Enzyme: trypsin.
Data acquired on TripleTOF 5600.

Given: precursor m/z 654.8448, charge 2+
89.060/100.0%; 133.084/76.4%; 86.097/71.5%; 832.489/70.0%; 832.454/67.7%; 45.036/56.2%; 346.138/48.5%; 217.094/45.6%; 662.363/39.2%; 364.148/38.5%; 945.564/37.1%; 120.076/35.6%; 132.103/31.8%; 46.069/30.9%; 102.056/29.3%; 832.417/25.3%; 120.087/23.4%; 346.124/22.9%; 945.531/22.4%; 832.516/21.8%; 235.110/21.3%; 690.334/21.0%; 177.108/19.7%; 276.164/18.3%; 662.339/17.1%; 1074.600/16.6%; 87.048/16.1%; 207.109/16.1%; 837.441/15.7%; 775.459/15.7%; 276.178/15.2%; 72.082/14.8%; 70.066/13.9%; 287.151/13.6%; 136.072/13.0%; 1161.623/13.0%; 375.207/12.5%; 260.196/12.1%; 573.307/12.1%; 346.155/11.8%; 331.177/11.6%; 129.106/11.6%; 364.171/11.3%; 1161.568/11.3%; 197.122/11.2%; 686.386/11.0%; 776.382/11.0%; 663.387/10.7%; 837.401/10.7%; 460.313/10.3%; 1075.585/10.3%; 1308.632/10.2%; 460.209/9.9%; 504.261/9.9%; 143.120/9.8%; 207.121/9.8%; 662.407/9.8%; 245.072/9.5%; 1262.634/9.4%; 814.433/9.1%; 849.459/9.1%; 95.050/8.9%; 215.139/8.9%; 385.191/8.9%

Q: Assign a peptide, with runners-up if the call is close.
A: FSELGLSDSLLK
Estimated confidence: firm

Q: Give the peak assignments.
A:
86.097 → immonium L/I
832.489 → y8
346.138 → b3-H2O
217.094 → b2-H2O
662.363 → y6
364.148 → b3
945.564 → y9
120.076 → a1
102.056 → immonium E
235.110 → b2
1074.600 → y10
207.109 → a2
775.459 → y7
1161.623 → y11
260.196 → y2
460.313 → y4

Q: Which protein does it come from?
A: ATP-dependent RNA helicase CshA (cshA, Q9Z6C9, Limosilactobacillus reuteri), residues 3 to 14.

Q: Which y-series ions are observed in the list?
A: y2, y4, y6, y7, y8, y9, y10 and y11.

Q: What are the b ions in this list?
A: b2 and b3.

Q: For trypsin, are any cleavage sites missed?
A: Missed cleavages: none.